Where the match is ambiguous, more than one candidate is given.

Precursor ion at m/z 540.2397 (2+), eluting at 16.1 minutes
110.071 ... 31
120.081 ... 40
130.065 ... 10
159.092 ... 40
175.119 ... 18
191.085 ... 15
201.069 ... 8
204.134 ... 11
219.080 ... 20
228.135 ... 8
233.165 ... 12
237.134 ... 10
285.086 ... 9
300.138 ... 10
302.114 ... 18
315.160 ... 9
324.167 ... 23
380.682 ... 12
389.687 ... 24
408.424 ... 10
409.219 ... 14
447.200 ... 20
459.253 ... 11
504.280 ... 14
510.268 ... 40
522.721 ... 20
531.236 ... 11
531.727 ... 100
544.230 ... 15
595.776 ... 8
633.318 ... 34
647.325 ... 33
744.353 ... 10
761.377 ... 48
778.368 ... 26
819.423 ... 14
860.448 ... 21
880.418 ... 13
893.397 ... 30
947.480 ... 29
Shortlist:
* WDMHTYAR - 99%
PTMs: none; Formula: C48H66N14O13S; Monoisotopic mass: 1078.4654 Da; Explained intensity: 53%; Backbone bonds with an ion: 6 of 7; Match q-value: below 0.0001; Observed mass: 1078.465 Da; Residues the ladder does not order: Y6-A7
Annotation:
110.071 ... 31 imm H
120.081 ... 40 unknown
130.065 ... 10 unknown
159.092 ... 40 imm W
175.119 ... 18 y1+
191.085 ... 15 unknown
201.069 ... 8 unknown
204.134 ... 11 unknown
219.080 ... 20 unknown
228.135 ... 8 unknown
233.165 ... 12 unknown
237.134 ... 10 unknown
285.086 ... 9 unknown
300.138 ... 10 unknown
302.114 ... 18 b2+
315.160 ... 9 y5-H2O++
324.167 ... 23 y5++
380.682 ... 12 y6-H2O++
389.687 ... 24 y6++
408.424 ... 10 unknown
409.219 ... 14 y3+
447.200 ... 20 y7++
459.253 ... 11 unknown
504.280 ... 14 unknown
510.268 ... 40 y4+
522.721 ... 20 unknown
531.236 ... 11 prec-H2O++
531.727 ... 100 prec-NH3++
544.230 ... 15 unknown
595.776 ... 8 unknown
633.318 ... 34 unknown
647.325 ... 33 y5+
744.353 ... 10 unknown
761.377 ... 48 unknown
778.368 ... 26 y6+
819.423 ... 14 unknown
860.448 ... 21 unknown
880.418 ... 13 unknown
893.397 ... 30 y7+
947.480 ... 29 unknown

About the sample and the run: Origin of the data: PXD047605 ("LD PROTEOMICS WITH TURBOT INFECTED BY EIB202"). The sample derives from Scophthalmus maximus. Sample details: material: liver lipid droplets; time: 48 hours post-injection; treatment: PBS injection (control). Proteolytic enzyme: trypsin. Precursors were fragmented using HCD; instrument: Q Exactive HF.